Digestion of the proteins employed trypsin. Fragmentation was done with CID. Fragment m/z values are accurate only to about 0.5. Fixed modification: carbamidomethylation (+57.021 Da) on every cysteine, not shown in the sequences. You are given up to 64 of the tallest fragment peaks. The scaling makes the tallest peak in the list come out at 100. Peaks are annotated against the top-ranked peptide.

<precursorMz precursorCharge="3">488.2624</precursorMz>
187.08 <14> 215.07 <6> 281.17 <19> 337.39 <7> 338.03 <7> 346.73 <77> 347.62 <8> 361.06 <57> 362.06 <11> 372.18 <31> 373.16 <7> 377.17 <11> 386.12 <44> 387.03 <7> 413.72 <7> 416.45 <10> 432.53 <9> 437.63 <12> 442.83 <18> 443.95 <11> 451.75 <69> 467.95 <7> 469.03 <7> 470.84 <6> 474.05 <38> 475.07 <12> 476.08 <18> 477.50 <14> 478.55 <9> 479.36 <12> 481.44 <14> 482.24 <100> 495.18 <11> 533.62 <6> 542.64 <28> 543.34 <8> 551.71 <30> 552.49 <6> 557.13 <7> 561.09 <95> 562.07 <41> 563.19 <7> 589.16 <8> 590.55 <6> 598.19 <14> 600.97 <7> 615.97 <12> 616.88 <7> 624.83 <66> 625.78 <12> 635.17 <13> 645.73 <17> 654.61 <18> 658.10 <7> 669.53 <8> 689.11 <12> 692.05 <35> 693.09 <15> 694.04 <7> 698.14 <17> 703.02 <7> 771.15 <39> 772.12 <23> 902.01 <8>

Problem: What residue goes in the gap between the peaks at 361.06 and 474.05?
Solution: The spacing of 112.99 matches leucine or isoleucine (L/I), whose residue mass is 113.08.

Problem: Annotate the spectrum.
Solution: y2 361.06; y3 474.05; y4 561.09; y4++ 281.17; y5 692.05; y5++ 346.73; y10++ 624.83; b2 215.07; b5 600.97; b6 658.10; b7 771.15; b7++ 386.12; b8++ 451.75; b9++ 495.18; b7-H2O++ 377.17; b10-H2O++ 542.64; a2 187.08; b10++ or y9-H2O++ 551.71; precursor-H2O+++ 482.24; y2 iso1 362.06; y3 iso1 475.07; y4 iso1 562.07; y5 iso1 693.09; b7 iso1 772.12

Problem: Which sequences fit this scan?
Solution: {"TIKEEGLMSLWR": "99%"}

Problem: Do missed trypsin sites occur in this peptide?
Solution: The missed-cleavage count is 1, with no cut after K3.